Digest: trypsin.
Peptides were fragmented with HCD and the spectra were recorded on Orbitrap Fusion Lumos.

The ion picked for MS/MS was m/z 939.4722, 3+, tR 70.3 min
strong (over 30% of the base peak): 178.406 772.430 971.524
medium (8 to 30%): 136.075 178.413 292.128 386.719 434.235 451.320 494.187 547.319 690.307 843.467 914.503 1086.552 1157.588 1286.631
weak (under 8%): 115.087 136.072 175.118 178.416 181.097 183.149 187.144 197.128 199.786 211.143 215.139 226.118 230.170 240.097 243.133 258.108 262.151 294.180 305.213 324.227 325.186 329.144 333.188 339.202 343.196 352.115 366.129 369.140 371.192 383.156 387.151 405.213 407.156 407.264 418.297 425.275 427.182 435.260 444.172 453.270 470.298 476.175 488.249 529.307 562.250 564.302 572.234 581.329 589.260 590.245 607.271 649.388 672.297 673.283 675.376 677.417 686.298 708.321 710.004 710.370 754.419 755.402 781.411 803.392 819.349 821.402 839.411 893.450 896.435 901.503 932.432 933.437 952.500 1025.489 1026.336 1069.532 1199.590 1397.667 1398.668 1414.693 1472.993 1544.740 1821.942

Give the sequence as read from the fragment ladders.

The precursor appears at m/z 939.4722 with charge 3+; its neutral mass is 2815.395 Da.

y series, reading in from the C-terminus, initial value water plus a proton (19.018):
y1 175.118: +156.100 = R
y2 262.151: +87.033 = S
y3 333.188: +71.037 = A
y4 434.235: +101.047 = T
y5 547.319: +113.084 = L/I
y6 675.376: +128.057 = Q
y7 772.430: +97.054 = P
y8 843.467: +71.037 = A
y9 914.503: +71.036 = A
y10 971.524: +57.021 = G
y11 1086.552: +115.028 = D
y12 1157.588: +71.036 = A
y13 1286.631: +129.043 = E
y14 1414.693: +128.062 = Q
The gap from the last y ion to the whole peptide (MH+) is 1401.71, which corresponds to a gap, not read here

The b series goes from the N-terminus, and its starting value is a proton (1.007):
b 366.129: +365.122 = a gap, not read here
b 494.187: +128.058 = Q
b 607.271: +113.084 = L/I
b 708.321: +101.050 = T
b 821.402: +113.081 = L/I

Given the precursor mass, the b ion at 821.402 and the y ion at 1414.693 break bonds that are 581.31 apart: a gap, not read here

Partial sequence: <gap 365.122>QLTL<gap 581.31>QEADGAAPQLTASR. Leu and Ile weigh the same, so both are written L.

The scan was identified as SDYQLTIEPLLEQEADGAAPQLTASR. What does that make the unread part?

Gap 365.122 -> SDY (365.122)
Gap 581.31 -> EPLLE (581.306)
Whole peptide: calculated 2815.388 Da, measured 2815.395.

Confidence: secure, 99%
Explained peaks:
mz,ion
772.430,y7
971.524,y10
136.075,Y immonium
843.467,y8
1157.588,y12
1086.552,y11
292.128,internal YQ
1286.631,y13
690.307,b6-H2O
434.235,y4
914.503,y9
494.187,b4
547.319,y5
386.719,y7++
607.271,b5
803.392,b7-H2O
453.270,internal IEPL
175.118,y1
183.149,internal PL-CO
710.370,internal PLLEQE
333.188,y3
240.097,internal EQ-H2O
366.129,b3
581.329,internal PLLEQ
226.118,internal PQ
821.402,b7
211.143,internal PL
258.108,internal EQ
262.151,y2
675.376,y6
708.321,b6
197.128,internal LT-H2O
324.227,internal PLL
590.245,b5-NH3
339.202,internal PQL
187.144,internal LT-CO
754.419,y7-H2O
589.260,b5-H2O
1414.693,y14
243.133,internal IE
371.192,internal LEQ
933.437,b8-H2O isotope
932.432,b8-H2O
444.172,internal QEAD
215.139,internal LT
387.151,internal EQE
407.156,internal DYQ
329.144,internal QEA
1398.668,y14-NH3 isotope
1397.667,y14-NH3
755.402,y7-NH3
405.213,internal YQL
325.186,internal QLT-H2O
476.175,b4-H2O
369.140,internal EQE-H2O
529.307,y5-H2O
343.196,internal QLT
1069.532,y11-NH3